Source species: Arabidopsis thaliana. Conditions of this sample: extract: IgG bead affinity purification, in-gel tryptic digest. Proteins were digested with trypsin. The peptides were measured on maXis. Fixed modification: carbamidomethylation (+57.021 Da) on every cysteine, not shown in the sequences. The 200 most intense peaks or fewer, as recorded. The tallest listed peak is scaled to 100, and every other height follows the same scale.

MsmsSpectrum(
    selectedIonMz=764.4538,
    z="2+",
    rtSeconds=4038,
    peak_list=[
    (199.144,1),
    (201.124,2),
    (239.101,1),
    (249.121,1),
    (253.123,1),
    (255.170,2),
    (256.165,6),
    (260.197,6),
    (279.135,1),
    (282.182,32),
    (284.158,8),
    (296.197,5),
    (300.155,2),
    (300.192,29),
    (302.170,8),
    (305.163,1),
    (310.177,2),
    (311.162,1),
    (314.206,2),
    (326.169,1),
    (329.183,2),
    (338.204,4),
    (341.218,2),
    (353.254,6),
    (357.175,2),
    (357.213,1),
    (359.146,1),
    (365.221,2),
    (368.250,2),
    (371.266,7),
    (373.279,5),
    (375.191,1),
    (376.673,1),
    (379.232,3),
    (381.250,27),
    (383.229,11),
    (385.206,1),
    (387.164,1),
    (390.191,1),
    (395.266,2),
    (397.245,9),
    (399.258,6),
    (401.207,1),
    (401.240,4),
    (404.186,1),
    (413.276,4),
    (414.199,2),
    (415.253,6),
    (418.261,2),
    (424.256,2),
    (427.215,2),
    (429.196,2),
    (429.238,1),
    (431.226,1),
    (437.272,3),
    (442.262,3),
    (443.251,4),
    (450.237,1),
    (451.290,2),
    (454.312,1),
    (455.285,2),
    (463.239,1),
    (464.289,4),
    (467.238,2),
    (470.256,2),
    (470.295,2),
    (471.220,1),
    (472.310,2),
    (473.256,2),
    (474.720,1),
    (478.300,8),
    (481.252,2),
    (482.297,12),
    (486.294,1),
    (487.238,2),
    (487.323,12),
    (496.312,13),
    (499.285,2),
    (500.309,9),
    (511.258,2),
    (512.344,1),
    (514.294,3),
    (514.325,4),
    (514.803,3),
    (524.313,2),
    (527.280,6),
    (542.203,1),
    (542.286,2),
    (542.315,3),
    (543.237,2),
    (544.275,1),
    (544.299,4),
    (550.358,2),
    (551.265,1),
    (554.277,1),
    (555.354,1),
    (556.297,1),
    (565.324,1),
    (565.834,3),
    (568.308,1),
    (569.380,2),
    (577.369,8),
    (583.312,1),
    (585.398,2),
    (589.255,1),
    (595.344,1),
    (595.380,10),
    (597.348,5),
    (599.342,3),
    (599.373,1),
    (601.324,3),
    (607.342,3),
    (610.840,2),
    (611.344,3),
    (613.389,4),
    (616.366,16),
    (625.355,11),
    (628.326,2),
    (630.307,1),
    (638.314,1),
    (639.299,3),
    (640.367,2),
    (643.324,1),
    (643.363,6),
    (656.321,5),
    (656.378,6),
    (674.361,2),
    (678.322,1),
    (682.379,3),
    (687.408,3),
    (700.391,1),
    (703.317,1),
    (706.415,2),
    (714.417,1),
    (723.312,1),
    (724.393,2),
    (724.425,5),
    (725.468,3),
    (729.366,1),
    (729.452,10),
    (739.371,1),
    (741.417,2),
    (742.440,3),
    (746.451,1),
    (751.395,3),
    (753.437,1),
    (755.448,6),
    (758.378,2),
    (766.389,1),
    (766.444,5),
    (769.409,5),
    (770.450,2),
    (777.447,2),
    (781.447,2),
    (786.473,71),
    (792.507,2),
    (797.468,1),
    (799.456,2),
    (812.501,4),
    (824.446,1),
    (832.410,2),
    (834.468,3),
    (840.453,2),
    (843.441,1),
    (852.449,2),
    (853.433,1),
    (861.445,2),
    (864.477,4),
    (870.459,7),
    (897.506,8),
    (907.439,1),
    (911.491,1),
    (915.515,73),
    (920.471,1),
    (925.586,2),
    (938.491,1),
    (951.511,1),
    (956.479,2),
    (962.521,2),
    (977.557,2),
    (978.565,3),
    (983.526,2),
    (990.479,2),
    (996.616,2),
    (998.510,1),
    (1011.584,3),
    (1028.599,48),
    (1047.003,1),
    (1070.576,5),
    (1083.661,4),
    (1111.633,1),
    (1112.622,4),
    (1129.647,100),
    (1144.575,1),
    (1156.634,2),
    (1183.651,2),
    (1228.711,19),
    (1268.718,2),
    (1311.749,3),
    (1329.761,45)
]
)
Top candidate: VVTVTLEGLENILK
Match confidence: firm
Modified residues: none
Monoisotopic mass: 1526.8920 Da
Bond coverage: 11 of 13
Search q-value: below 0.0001
Order taken from the database: L13-K14
Ions assigned: y2 (260.197), y3 (373.279), y4 (487.323), y5 (616.366), y6 (729.452), y7 (786.473), y8 (915.515), y9 (1028.599), y9^2 (514.803), y10 (1129.647), y10^2 (565.324), y11 (1228.711), y12 (1329.761), b2 (199.144), b3 (300.192), b4 (399.258), b5 (500.309), b6 (613.389), b7 (742.440), b8 (799.456), b12 (1268.718), y4-NH3 (470.295), y5-NH3 (599.342), y8-H2O (897.506), y10-H2O (1111.633), y10-NH3 (1112.622), y12-H2O (1311.749), y12-H2O^2 (656.378), b3-H2O (282.182), b4-H2O (381.250), b5-H2O (482.297), b6-H2O (595.380), b7-H2O (724.425), b8-H2O (781.447), a4 (371.266), a5 (472.310), a6 (585.398), parent-H2O^2 (755.448), internal VT (201.124), internal TVT-H2O (284.158), internal VTL-H2O (296.197), internal LEG (300.155), internal TVT (302.170), internal VTL (314.206), internal NIL (341.218), internal LEN (357.175), internal VTVT (401.240), internal GLEN (414.199), internal TVTL (415.253), internal EGLE (429.196), internal VTLE (443.251)